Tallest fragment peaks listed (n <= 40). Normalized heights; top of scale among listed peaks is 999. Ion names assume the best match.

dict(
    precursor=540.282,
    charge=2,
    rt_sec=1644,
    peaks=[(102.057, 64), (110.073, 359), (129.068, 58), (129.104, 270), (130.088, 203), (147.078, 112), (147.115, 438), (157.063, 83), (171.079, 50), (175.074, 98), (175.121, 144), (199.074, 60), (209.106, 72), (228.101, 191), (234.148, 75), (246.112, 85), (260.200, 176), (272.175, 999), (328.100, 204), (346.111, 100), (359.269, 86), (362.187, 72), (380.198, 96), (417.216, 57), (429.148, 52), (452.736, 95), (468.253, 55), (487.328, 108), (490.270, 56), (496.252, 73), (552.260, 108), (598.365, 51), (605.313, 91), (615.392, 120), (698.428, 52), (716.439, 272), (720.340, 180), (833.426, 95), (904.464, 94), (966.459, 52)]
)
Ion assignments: 147.115 -> y1; 716.439 -> y6; 129.104 -> y1-H2O; 130.088 -> y1-NH3; 260.200 -> y2; 615.392 -> y5; 487.328 -> y4; 346.111 -> b3-H2O; 359.269 -> y3; 102.057 -> a1; 199.074 -> b2-H2O; 698.428 -> y6-H2O; 598.365 -> y5-NH3
Ranked matches: {"ESM(ox)TQQVIK": "99%"}
Chemical formula: C44H78N12O17S
Share of listed intensity explained: 35%
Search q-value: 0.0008
Measured neutral mass: 1078.549 Da
Stretches of unproven order: E1-M3

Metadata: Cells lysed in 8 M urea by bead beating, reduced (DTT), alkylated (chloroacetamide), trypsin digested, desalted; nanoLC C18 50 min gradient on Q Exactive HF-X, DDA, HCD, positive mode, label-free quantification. Experimental condition: material: bacterial cells; medium: meat simulation medium; time: exponential growth phase. For digestion, trypsin was used. Note that the data were acquired on Q Exactive HF-X with HCD fragmentation.